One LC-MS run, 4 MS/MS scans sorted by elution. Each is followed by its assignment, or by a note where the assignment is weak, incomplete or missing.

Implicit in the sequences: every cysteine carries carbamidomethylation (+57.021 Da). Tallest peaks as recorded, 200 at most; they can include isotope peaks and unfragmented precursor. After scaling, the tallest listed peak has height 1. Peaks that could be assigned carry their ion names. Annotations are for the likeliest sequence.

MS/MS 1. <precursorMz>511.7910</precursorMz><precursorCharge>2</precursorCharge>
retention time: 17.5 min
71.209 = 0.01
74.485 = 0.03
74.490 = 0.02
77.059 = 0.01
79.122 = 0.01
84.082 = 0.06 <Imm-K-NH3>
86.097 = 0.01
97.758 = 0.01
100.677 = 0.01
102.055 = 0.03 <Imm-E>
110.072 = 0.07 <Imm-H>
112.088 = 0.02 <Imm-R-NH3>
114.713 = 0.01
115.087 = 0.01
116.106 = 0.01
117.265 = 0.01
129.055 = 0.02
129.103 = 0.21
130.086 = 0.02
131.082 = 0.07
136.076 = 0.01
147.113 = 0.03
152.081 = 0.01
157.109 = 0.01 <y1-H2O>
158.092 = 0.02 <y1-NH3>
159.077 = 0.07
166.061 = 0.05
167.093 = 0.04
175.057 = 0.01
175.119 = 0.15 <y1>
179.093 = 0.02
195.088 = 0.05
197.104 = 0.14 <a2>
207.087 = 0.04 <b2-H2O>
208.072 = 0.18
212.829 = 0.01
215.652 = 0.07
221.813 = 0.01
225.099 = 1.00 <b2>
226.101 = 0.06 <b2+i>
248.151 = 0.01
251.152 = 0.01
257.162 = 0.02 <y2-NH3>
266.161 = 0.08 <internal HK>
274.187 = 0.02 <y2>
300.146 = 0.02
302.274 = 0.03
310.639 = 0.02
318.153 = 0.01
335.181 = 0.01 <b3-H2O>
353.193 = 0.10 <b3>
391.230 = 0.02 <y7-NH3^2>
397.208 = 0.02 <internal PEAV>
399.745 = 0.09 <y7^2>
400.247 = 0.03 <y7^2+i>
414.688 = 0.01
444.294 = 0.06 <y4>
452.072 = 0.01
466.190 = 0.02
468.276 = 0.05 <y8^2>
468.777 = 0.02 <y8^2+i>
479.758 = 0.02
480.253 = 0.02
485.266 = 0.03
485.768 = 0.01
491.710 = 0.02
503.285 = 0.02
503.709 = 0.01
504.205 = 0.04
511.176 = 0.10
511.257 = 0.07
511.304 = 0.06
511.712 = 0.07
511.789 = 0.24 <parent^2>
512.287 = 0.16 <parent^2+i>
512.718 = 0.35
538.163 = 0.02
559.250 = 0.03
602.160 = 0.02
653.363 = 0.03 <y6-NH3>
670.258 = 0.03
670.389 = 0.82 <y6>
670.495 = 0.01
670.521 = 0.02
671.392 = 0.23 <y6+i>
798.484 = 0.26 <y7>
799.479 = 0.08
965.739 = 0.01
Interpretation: SHKPEAVVR, probability 90%
Calculated mass: 1021.5669 Da | Order not shown by the fragments: P4-E5, A6-V7

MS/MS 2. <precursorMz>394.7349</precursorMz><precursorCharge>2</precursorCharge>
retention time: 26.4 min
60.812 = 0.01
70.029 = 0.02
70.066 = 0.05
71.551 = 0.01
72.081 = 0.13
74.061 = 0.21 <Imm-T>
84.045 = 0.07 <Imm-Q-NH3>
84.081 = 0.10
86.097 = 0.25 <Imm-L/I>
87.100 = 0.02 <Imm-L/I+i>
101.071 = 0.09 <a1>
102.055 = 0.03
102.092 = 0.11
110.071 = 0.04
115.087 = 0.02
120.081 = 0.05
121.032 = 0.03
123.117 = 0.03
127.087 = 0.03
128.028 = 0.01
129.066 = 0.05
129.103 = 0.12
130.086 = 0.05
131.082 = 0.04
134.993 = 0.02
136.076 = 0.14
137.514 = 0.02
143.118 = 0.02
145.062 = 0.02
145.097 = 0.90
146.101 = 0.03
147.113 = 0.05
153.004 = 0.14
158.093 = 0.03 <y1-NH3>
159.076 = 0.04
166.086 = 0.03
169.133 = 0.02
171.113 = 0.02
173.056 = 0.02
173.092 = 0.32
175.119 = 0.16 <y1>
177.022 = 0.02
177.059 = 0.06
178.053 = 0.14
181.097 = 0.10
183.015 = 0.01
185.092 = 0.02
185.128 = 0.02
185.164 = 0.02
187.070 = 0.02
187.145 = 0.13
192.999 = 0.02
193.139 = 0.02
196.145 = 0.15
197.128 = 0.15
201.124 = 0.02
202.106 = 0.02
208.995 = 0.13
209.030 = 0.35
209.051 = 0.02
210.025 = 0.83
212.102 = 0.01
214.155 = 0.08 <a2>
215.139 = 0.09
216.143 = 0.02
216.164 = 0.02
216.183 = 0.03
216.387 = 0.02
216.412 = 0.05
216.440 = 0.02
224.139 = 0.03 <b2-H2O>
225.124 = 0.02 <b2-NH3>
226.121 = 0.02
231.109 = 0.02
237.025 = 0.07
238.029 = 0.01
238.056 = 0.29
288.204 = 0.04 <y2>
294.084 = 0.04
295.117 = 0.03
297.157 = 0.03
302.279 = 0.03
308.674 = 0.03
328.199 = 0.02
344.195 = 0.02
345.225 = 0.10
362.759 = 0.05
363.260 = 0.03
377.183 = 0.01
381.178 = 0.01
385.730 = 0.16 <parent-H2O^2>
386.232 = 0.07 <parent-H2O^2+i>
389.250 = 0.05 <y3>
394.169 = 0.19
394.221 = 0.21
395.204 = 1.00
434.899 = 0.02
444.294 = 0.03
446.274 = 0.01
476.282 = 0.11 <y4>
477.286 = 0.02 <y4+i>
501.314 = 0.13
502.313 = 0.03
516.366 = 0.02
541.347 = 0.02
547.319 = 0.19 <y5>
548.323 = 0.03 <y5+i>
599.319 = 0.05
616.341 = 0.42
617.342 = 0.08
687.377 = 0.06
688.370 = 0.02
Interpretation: QIASTLR, probability 85%
Calculated mass: 787.4552 Da | Order not shown by the fragments: Q1-I2

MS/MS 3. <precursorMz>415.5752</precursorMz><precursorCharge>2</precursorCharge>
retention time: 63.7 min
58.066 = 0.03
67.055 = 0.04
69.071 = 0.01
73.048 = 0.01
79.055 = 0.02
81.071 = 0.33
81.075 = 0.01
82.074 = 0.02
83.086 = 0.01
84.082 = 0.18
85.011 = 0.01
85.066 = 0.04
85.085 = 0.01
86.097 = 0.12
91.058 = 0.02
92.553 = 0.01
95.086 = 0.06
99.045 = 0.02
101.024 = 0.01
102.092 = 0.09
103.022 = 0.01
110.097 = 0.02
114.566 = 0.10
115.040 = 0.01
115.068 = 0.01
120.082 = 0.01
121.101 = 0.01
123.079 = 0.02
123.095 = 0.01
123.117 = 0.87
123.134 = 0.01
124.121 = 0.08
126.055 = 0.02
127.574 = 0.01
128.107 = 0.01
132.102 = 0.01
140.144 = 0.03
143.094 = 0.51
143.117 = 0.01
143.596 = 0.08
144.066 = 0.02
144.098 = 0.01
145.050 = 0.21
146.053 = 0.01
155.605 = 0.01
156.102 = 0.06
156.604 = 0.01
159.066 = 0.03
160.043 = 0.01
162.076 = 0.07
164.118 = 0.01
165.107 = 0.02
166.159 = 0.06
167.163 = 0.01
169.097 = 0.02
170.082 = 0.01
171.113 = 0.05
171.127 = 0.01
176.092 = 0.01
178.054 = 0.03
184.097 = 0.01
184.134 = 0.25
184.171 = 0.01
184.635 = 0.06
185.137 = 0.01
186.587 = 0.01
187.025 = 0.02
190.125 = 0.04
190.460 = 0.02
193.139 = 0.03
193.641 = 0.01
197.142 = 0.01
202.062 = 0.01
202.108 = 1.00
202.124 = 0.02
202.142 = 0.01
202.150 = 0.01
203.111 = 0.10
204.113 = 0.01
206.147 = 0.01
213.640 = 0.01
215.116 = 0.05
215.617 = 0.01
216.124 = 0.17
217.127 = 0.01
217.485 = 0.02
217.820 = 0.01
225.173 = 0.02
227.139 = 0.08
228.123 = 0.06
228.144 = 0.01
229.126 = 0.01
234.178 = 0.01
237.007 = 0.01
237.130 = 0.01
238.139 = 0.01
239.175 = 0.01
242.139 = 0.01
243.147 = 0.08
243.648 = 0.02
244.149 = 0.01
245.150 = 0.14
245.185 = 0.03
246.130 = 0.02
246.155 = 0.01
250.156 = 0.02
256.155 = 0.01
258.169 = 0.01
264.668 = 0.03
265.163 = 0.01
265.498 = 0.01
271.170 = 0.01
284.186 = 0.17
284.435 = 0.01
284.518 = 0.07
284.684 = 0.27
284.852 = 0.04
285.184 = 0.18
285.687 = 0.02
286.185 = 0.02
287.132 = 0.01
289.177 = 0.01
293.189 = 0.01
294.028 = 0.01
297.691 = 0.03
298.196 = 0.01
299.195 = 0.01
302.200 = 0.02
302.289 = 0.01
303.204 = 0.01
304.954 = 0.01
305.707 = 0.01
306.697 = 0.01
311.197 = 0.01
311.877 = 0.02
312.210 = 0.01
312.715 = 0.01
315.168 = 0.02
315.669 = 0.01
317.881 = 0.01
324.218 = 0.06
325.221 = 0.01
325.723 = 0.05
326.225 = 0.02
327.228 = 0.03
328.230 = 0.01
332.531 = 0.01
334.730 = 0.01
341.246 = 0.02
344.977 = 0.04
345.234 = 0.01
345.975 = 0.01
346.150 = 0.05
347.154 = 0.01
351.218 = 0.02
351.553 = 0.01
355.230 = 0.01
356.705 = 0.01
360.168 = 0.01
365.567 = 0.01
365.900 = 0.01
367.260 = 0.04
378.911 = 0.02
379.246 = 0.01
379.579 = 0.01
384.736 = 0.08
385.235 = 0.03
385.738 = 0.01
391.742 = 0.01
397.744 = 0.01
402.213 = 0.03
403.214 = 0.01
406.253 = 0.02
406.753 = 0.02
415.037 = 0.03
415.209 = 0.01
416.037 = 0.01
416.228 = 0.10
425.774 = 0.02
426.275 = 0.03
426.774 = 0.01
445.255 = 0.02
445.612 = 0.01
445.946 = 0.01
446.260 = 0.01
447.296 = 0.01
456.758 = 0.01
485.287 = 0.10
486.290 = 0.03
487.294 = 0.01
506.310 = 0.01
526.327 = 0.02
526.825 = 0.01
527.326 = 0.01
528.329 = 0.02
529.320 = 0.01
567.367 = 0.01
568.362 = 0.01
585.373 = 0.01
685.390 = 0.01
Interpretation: unidentified

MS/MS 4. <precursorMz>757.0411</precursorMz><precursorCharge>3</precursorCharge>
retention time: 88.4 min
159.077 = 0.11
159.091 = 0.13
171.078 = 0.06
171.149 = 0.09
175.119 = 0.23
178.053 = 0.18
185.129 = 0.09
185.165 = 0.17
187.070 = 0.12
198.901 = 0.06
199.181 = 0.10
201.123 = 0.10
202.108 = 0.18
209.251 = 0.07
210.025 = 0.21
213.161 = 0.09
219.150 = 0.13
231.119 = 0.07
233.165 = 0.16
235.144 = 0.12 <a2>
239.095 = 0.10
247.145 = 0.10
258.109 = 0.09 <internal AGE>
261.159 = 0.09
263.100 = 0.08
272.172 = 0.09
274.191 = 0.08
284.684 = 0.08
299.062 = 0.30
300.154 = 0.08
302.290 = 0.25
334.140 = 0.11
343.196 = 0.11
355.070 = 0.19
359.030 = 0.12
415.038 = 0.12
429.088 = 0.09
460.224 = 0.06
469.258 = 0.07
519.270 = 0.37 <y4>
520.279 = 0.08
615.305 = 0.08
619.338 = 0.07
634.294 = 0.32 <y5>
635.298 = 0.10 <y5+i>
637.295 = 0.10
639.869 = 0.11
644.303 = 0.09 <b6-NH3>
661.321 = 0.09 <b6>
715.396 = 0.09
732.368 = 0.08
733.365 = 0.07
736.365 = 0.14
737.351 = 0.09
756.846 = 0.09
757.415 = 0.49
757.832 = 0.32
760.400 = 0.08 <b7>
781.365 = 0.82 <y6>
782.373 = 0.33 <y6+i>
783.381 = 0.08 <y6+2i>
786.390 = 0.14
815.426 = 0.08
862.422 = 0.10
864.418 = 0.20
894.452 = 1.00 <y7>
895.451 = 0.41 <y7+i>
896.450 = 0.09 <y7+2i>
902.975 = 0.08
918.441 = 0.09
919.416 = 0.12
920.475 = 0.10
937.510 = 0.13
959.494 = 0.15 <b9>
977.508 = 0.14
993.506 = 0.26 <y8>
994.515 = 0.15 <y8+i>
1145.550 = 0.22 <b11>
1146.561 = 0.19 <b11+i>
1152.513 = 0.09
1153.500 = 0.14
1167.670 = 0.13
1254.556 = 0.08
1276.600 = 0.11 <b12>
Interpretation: VYGLNNVQAGEMVIFDCGLR(+14.02), probability 90%
Calculated mass: 2268.1031 Da | Order not shown by the fragments: V1-N6, Q8-A9, G10-E11, C17-R20

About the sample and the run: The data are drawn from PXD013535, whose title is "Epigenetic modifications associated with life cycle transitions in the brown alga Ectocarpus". Origin (species): Ectocarpus siliculosus. Experimental condition: strain: Ec32; material: histones from isolated nuclei; extract: acid-extracted histones, SDS-PAGE gel band, protease digest. Protease: trypsin. Instrument: Q Exactive HF-X, HCD.